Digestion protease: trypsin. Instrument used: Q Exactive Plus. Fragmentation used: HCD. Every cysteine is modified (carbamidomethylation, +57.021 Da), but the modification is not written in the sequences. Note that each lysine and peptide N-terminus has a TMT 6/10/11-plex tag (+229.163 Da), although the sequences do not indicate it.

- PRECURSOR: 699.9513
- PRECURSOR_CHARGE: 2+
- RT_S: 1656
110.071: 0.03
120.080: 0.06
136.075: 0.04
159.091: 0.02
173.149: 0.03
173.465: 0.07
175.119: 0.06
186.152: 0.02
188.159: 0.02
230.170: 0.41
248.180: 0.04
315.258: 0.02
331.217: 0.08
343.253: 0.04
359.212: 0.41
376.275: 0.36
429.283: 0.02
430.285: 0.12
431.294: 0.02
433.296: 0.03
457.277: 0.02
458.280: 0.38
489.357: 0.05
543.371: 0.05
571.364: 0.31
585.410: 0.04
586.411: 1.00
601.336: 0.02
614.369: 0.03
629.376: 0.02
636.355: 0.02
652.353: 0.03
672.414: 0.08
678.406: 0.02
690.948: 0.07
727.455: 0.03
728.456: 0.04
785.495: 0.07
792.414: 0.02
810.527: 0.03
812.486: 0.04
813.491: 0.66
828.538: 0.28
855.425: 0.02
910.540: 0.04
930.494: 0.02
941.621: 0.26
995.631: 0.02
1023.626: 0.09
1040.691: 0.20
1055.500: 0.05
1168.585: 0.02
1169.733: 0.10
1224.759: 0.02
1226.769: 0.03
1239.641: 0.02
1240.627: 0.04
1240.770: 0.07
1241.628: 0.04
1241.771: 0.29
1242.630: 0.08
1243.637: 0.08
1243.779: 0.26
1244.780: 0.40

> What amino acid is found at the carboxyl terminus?
Lysine, written K.

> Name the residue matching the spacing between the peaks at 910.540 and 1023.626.
Taking the difference yields 113.086, in agreement with leucine or isoleucine (L/I), residue mass 113.084.

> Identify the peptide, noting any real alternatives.
- EVIELPLK (secure, 99%)

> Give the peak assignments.
* 230.170 = cleaved tag
* 331.217 = a1
* 359.212 = b1
* 376.275 = y1
* 430.285 = a2
* 458.280 = b2
* 489.357 = y2
* 543.371 = a3
* 571.364 = b3
* 586.411 = y3
* 690.948 = precursor-H2O^2
* 785.495 = a5
* 810.527 = y5-H2O
* 813.491 = b5
* 828.538 = y5
* 910.540 = b6
* 941.621 = y6
* 995.631 = a7
* 1023.626 = b7
* 1040.691 = y7

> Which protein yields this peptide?
26S protease subunit RPT4 (26S protease subunit SUG2)-like protein (CTHT_0003750, G0RZQ0, Chaetomium thermophilum), residues 149 to 156.

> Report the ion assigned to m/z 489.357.
That's y2 at m/z 489.357, in other words the last 2 residues (LK), charge 1+.

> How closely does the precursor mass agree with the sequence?
A theoretical m/z of 699.9523 puts the error at -1.4 ppm.